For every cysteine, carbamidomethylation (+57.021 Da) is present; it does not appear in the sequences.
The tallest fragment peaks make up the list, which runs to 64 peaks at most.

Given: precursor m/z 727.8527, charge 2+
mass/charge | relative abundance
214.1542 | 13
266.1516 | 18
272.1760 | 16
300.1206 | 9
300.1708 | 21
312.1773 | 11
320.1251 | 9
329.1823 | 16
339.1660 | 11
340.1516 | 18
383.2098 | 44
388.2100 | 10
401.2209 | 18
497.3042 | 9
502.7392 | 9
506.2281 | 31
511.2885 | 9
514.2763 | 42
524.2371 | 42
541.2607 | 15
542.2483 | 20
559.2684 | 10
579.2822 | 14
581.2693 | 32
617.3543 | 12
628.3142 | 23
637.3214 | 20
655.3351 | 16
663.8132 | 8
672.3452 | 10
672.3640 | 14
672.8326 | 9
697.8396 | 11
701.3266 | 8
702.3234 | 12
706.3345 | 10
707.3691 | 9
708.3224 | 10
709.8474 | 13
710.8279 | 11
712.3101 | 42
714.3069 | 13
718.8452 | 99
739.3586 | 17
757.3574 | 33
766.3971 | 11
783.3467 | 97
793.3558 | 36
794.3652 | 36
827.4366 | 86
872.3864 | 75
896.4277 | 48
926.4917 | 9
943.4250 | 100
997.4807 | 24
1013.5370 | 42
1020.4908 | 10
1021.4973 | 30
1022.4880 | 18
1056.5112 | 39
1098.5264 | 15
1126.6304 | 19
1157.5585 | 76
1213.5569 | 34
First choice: no confident match
Neutral mass: 1453.691 Da

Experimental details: The sample material stems from Adineta vaga. Protease used: trypsin. The instrument used was timsTOF Pro.